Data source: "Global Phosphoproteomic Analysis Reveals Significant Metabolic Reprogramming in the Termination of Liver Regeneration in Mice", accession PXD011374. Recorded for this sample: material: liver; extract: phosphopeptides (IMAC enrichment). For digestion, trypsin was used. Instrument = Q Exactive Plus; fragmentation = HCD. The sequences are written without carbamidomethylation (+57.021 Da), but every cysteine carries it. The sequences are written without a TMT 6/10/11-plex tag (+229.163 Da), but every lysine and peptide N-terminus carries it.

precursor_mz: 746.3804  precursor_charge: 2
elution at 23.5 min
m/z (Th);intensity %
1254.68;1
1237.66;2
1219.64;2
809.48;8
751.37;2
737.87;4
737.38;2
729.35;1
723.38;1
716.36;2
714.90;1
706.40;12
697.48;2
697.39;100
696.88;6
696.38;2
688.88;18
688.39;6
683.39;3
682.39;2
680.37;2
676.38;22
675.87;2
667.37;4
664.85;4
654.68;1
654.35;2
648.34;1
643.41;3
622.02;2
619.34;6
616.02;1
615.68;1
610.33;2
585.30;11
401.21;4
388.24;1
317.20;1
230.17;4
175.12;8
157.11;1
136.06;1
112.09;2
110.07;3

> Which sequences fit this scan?
SAVRPS[Phospho]PSPER (prob. 98%)

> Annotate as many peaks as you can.
imm. R-NH3: 112.09
y1-H2O: 157.11
y1: 175.12
whole tag: 230.17
b1: 317.20
b2: 388.24
y3: 401.21
y5: 585.30
b10-H3PO4++: 610.33
b4: 643.41
parent-H3PO4++: 697.39
parent-H2O++: 737.38
parent-NH3++: 737.87
y7-H3PO4: 751.37
b6-H3PO4: 809.48